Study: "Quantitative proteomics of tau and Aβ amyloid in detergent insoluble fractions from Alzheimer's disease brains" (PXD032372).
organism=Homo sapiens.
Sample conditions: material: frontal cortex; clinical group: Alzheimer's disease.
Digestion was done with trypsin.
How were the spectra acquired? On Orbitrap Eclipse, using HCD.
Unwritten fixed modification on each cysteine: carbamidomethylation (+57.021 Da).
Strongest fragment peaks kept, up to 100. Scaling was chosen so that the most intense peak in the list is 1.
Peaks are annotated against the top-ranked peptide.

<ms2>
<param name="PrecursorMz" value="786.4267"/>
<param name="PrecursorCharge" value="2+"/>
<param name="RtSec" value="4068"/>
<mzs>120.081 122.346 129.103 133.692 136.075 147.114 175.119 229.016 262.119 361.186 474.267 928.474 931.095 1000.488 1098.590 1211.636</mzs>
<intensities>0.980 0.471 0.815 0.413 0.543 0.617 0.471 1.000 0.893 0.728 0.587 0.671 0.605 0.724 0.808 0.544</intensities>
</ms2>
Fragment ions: Imm-F at 120.081, y1-H2O at 129.103, y1 at 147.114, b3 at 262.119, b4 at 361.186, b5 at 474.267, y8 at 928.474, y10 at 1098.590
Interpretation: GGFVLVAHSDSEILK
Estimated probability: 0.90
Not ruled out: none
Modifications: none | Chemical formula: C71H114N18O22 | Monoisotopic mass: 1570.8355 Da | Precursor error: +2.1 ppm | Matched intensity: 56% | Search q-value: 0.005 | Neutral mass: 1570.839 Da | Order not fixed by the main ion series: G1-F3, V6-A7, H8-L14